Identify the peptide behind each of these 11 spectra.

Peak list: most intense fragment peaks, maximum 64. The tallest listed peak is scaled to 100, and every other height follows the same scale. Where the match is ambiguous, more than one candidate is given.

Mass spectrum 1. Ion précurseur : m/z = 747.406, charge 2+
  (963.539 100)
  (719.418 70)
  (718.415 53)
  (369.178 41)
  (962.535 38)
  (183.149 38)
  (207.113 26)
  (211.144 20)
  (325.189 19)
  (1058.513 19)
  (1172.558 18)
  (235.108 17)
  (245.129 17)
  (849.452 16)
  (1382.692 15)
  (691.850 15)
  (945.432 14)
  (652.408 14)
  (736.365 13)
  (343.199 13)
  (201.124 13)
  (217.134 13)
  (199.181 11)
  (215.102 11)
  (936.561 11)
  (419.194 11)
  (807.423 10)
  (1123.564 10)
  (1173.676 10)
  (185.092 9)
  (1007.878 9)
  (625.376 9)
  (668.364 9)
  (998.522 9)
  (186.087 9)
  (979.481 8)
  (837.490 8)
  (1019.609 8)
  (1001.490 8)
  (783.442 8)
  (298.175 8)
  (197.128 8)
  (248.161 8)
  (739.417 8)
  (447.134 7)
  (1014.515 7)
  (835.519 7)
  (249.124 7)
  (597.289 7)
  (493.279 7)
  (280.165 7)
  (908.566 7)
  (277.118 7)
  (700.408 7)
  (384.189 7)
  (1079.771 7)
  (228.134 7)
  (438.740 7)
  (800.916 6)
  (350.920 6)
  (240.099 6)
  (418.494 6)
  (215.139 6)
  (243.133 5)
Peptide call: SFSPIPFPPLTYK
Certainty: highly likely
Labelled peaks:
a2: 207.113
b2: 235.108
b4: 419.194
y6-18: 700.408
y6: 718.415
y8: 962.535

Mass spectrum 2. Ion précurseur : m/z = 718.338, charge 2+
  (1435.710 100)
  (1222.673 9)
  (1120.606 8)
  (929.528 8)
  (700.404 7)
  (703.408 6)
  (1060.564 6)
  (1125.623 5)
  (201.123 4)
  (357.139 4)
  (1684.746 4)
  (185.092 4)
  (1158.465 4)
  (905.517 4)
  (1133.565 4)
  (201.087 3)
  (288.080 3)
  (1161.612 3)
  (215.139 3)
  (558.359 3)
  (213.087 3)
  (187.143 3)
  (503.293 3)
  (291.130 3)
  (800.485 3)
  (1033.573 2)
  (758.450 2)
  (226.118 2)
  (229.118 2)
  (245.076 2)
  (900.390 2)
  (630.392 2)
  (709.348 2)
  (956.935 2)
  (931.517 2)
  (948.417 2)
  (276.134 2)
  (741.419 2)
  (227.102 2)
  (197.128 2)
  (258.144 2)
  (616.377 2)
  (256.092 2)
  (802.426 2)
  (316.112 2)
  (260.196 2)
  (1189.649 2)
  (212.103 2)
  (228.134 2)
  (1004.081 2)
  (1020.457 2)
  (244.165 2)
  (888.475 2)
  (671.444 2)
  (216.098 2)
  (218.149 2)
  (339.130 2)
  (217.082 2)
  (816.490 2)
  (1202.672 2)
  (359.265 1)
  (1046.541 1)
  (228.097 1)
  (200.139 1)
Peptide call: (ac)-MEDSDLSITNIR
Certainty: highly likely
Labelled peaks:
y4: 503.293
y5: 616.377
y6: 703.408
y7: 816.490
y8: 931.517
y10: 1133.565

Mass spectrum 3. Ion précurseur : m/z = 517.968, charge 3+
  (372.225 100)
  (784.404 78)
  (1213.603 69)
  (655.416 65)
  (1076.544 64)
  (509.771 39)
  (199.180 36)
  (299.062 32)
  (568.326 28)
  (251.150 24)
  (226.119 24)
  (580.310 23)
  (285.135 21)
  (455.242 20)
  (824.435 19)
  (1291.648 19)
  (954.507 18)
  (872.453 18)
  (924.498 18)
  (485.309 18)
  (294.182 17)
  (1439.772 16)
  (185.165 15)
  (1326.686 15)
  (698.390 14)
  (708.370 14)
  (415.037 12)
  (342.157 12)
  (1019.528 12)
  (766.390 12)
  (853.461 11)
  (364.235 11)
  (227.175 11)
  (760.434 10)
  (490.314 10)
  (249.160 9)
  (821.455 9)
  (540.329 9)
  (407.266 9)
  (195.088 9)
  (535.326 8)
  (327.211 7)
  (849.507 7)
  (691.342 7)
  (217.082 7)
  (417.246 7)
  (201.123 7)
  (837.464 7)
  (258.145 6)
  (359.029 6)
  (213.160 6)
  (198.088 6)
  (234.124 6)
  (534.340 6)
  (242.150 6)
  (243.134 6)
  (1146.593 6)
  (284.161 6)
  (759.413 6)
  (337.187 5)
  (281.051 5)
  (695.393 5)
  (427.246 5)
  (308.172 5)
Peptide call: FHGLITDIGLIPQK
Certainty: almost certain
Labelled peaks:
y2-17: 258.145
b2: 285.135
internal HGL: 308.172
b3: 342.157
y3: 372.225
a4: 427.246
b4: 455.242
y4: 485.309
y10-18(2+): 540.329
b5: 568.326
y6: 655.416
b7-18: 766.390
b7: 784.404
b9: 954.507

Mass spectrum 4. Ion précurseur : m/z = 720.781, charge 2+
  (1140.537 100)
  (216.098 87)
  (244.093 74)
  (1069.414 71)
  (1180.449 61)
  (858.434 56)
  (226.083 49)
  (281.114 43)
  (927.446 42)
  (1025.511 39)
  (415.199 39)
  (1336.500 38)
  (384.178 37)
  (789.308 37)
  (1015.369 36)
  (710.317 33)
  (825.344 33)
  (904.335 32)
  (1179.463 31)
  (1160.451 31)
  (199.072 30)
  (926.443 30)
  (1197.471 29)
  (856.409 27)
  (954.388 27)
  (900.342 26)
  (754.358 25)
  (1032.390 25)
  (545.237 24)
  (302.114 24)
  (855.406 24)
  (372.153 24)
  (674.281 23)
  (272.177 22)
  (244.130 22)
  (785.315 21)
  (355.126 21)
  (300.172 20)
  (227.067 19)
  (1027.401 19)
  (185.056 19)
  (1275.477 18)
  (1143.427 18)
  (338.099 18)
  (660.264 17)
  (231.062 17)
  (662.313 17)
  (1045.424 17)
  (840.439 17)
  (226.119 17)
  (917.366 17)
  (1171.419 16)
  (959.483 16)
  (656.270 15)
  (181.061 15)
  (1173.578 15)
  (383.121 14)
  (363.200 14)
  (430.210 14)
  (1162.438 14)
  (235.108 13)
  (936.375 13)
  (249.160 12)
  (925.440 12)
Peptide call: NEQDEDKWDDF
Certainty: almost certain
Labelled peaks:
a2: 216.098
b2-18: 226.083
b2-17: 227.067
b2: 244.093
y2: 281.114
b3-17: 355.126
b3: 372.153
internal DKW: 430.210
internal DKWD: 545.237
y5: 710.317
y6: 825.344
y7-18: 936.375
y7: 954.388
b8: 1045.424
y8: 1069.414
b9-17: 1143.427
b9: 1160.451
y9-18: 1179.463
y9-17: 1180.449
y9: 1197.471
b10: 1275.477

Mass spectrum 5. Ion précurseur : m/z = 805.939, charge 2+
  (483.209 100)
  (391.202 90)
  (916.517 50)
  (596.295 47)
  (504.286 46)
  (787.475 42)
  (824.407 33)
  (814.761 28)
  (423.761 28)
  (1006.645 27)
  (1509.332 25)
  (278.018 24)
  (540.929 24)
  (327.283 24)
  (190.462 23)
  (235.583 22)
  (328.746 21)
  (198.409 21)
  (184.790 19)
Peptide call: (pyro)-QIEELVEAIVLPM(ox)K
Certainty: highly likely
Labelled peaks:
y3: 391.202
b4: 483.209
y4: 504.286
b5: 596.295
y7: 787.475
b7: 824.407
y8: 916.517

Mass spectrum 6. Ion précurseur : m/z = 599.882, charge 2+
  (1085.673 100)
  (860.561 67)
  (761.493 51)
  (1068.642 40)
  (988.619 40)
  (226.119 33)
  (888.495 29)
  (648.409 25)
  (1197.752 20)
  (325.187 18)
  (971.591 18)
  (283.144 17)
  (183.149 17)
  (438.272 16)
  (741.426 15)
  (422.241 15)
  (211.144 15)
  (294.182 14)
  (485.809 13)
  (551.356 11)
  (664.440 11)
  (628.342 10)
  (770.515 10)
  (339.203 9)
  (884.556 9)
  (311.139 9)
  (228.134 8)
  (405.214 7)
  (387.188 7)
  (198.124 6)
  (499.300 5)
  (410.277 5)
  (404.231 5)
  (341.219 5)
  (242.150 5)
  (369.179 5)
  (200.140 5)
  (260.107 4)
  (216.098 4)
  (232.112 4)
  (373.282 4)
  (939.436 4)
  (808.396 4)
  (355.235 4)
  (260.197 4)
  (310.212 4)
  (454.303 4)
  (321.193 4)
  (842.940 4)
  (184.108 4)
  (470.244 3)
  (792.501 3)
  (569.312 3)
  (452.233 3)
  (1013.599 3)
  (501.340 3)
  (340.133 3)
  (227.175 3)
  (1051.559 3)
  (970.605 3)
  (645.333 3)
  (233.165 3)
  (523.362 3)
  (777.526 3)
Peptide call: LPQVLLIQFK
Certainty: almost certain
Labelled peaks:
a2: 183.149
internal PQ-28: 198.124
internal QV-28: 200.140
b2: 211.144
internal PQ: 226.119
internal LL: 227.175
internal QV: 228.134
internal IQ: 242.150
y2: 294.182
b3-18: 321.193
internal PQV: 325.187
b3: 339.203
internal QVL: 341.219
internal LIQ: 355.235
y3-18: 404.231
y3-17: 405.214
a4: 410.277
y3: 422.241
b4: 438.272
internal QVLL: 454.303
a5: 523.362
b5: 551.356
y5: 648.409
b6: 664.440
y6: 761.493
b7: 777.526
y7: 860.561
y8-17: 971.591
y8: 988.619
y9-17: 1068.642
y9: 1085.673

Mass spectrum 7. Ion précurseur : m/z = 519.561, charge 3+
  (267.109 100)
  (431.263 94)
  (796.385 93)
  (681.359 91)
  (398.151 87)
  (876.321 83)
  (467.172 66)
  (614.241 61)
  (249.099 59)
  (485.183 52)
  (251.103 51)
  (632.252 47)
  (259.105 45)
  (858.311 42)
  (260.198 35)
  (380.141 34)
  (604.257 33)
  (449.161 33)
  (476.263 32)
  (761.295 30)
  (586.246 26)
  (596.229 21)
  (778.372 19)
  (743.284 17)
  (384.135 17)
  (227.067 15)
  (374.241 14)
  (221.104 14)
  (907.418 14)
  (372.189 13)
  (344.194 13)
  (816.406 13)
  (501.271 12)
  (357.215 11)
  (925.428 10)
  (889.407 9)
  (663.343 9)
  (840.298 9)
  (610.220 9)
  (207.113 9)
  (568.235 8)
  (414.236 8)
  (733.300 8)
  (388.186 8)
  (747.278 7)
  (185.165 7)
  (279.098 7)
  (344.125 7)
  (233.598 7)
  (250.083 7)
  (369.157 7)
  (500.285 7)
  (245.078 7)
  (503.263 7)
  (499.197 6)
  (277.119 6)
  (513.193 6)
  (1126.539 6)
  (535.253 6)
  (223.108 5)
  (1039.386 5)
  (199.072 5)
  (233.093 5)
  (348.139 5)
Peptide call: EHMSFEDYSGNLK
Certainty: almost certain
Labelled peaks:
internal YS-28: 223.108
internal ED-18: 227.067
internal YS-18: 233.093
internal ED: 245.078
b2-18: 249.099
internal YS: 251.103
internal SGN: 259.105
y2: 260.198
b2: 267.109
internal FE: 277.119
internal DY: 279.098
y3-17: 357.215
internal SGNL: 372.189
y3: 374.241
b3-18: 380.141
b3: 398.151
y4-17: 414.236
y4: 431.263
b4-18: 467.172
b4: 485.183
y5-18: 500.285
y5-17: 501.271
a5: 604.257
b5-18: 614.241
b5: 632.252
y6-18: 663.343
y6: 681.359
a6: 733.300
b6-18: 743.284
b6: 761.295
y7-18: 778.372
y7: 796.385
b7-18: 858.311
b7: 876.321
y8-18: 907.418
y8: 925.428
b8: 1039.386

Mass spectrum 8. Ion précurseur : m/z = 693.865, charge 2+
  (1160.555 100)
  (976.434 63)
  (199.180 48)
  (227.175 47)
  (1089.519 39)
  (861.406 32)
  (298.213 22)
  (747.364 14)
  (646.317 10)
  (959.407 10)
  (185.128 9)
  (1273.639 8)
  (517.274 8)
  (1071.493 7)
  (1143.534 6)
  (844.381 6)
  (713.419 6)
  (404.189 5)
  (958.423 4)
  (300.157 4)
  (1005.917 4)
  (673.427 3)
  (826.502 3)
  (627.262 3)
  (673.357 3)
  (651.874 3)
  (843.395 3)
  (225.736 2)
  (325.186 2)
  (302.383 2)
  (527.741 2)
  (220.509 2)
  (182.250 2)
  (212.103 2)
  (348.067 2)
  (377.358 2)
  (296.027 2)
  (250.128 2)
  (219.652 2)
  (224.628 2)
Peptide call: ILALDNTELNDR
Certainty: almost certain
Labelled peaks:
internal LA: 185.128
a2: 199.180
b2: 227.175
b3: 298.213
internal ALD: 300.157
y3: 404.189
y4: 517.274
y5: 646.317
y6: 747.364
y7-18: 843.395
y7-17: 844.381
y7: 861.406
y8-18: 958.423
y8-17: 959.407
y8: 976.434
y9: 1089.519
y10-17: 1143.534
y10: 1160.555
y11: 1273.639

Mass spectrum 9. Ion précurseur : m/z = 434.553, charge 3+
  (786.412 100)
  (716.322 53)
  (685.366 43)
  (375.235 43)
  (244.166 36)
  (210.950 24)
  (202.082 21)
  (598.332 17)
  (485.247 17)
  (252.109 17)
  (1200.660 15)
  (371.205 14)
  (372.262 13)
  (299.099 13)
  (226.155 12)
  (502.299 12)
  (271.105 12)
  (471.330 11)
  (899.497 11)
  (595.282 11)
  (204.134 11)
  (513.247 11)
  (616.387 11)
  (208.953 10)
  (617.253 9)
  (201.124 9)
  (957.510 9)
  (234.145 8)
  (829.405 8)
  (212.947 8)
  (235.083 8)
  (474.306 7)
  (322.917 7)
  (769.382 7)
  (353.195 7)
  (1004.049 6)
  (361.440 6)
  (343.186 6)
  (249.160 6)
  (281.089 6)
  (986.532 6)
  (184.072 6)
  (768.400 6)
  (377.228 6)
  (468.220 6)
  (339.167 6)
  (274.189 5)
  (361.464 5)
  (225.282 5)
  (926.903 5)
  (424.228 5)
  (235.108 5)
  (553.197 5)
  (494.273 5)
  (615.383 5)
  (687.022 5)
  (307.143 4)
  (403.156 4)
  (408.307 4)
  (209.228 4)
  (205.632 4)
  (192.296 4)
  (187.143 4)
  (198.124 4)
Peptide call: NSNSITSLNHSK
Certainty: almost certain
Labelled peaks:
b2-18: 184.072
b2: 202.082
y2: 234.145
b3-17: 299.099
y6(2+): 343.186
y3-18: 353.195
y3: 371.205
b4: 403.156
y4-17: 468.220
y4: 485.247
y5: 598.332
y6: 685.366
y7-18: 768.400
y7-17: 769.382
y7: 786.412
y8: 899.497
y9: 986.532

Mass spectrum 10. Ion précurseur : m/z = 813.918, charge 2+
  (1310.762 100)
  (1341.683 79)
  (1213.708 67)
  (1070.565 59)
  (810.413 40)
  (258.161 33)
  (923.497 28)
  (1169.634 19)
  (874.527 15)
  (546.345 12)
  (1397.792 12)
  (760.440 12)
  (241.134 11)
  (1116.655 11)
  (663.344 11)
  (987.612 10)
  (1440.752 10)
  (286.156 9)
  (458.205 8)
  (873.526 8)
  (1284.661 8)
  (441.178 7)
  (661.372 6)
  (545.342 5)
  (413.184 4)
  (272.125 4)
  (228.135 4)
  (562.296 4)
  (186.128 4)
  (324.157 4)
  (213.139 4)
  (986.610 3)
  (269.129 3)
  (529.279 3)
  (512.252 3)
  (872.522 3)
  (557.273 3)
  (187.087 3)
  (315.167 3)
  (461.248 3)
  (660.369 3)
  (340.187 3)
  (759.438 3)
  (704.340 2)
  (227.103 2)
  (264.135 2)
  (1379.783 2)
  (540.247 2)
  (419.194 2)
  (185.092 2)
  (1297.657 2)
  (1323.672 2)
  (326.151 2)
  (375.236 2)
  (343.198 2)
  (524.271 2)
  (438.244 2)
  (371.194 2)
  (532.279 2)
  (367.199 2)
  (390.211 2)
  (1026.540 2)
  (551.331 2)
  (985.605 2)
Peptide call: WVGDVFIFTTATNR
Certainty: almost certain
Labelled peaks:
a2: 258.161
internal VGD: 272.125
b2: 286.156
internal VGDV: 371.194
y3: 390.211
internal GDVF: 419.194
b4: 458.205
y4: 461.248
a5: 529.279
b5: 557.273
y5: 562.296
y6: 663.344
b6: 704.340
y7: 810.413
y8: 923.497
y9: 1070.565
y10: 1169.634
y11: 1284.661
y12-18: 1323.672
y12: 1341.683
y13: 1440.752

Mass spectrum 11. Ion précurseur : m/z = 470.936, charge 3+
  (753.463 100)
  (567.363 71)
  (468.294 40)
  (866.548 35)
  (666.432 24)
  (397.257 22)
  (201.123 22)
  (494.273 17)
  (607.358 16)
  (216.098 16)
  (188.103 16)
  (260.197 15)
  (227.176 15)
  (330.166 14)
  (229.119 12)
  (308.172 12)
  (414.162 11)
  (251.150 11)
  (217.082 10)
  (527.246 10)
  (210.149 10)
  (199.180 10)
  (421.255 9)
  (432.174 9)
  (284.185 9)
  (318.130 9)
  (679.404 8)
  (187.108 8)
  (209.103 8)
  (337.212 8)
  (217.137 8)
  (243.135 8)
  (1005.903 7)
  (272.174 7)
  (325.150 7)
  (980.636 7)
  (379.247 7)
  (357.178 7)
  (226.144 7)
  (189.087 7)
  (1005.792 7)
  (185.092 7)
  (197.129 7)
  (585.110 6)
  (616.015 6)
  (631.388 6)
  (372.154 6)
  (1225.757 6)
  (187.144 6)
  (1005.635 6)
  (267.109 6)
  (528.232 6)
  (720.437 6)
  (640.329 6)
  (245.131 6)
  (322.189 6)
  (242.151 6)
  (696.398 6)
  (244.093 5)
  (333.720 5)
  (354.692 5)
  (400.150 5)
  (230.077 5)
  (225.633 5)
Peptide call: NTTDLLSVVAHLK
Certainty: almost certain
Labelled peaks:
internal SV: 187.108
a2: 188.103
internal TD-28: 189.087
internal LL-28: 199.180
internal LS: 201.123
internal AH: 209.103
b2: 216.098
internal TD: 217.082
internal LL: 227.176
internal DL: 229.119
internal HL: 251.150
y2: 260.197
y5(2+): 284.185
internal VAH: 308.172
internal TTD: 318.130
internal AHL: 322.189
internal TDL: 330.166
y6(2+): 333.720
y3-18: 379.247
y3: 397.257
b4-18: 414.162
internal VAHL: 421.255
b4: 432.174
y4: 468.294
b5-18: 527.246
b5-17: 528.232
y5: 567.363
b6-18: 640.329
y6: 666.432
y7: 753.463
y8: 866.548

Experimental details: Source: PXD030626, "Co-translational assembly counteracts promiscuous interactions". Sample source (organism): Saccharomyces cerevisiae. The study asks whether structural motifs in yeast nucleoporins drive co-translational assembly of nuclear pore subcomplexes. Quantitative mass spectrometry of StrepII-tagged Nsp1 pull-downs compared complex composition between Nup57 wild-type and Nup57 mutant strains (alpha-beta domain deletion and CCS1 chimeras with Nup82). For digestion, trypsin was used. MS/MS acquired on Orbitrap Fusion Lumos. Peaks come from MaxQuant's processed lists, in which most multiply charged fragments are given as 1+.